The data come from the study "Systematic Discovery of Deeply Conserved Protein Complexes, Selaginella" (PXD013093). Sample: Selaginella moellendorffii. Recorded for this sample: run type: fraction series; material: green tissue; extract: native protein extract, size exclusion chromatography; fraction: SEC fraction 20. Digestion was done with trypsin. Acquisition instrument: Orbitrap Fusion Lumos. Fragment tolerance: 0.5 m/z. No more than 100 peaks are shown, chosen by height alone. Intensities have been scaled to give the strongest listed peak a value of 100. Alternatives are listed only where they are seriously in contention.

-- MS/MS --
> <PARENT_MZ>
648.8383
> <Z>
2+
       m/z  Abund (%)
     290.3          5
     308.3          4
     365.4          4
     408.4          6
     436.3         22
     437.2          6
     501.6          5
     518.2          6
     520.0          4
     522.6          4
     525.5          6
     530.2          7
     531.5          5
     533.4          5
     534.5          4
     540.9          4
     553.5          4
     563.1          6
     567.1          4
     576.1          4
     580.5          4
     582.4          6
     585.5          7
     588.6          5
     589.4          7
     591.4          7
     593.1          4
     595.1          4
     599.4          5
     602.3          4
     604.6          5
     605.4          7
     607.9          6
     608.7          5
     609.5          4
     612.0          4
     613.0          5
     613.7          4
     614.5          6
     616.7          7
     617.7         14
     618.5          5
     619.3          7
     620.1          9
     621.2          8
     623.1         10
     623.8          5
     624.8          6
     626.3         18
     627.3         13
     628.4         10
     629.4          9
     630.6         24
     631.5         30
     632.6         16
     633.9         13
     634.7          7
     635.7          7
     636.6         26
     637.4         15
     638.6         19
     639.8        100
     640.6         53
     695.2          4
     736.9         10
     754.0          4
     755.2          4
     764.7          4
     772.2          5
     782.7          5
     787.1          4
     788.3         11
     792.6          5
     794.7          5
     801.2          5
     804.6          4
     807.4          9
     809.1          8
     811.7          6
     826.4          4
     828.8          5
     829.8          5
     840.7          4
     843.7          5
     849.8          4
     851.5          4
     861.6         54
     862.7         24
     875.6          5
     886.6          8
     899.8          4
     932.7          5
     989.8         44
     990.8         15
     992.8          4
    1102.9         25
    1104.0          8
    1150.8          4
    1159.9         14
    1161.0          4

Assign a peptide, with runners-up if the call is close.
HGIGAPPNTFSAK
Confidence: very strong, 99%

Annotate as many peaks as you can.
290.3 b3-H2O; 308.3 b3; 365.4 b4; 408.4 a5; 436.3 b5; 437.2 b5 isotope; 533.4 b6; 553.5 y5; 630.6 b7; 639.8 prec-H2O++; 764.7 y7; 843.7 y8-H2O; 861.6 y8; 862.7 y8 isotope; 932.7 y9; 989.8 y10; 990.8 y10 isotope; 992.8 b10; 1102.9 y11; 1104.0 y11 isotope; 1150.8 b12; 1159.9 y12; 1161.0 y12 isotope

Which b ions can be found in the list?
b3, b4, b5, b6, b7, b10 and b12.

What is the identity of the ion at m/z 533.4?
You are looking at b6 at m/z 533.4, which corresponds to the first 6 residues (HGIGAP), charge 1+.

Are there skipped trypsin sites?
Missed sites: 0.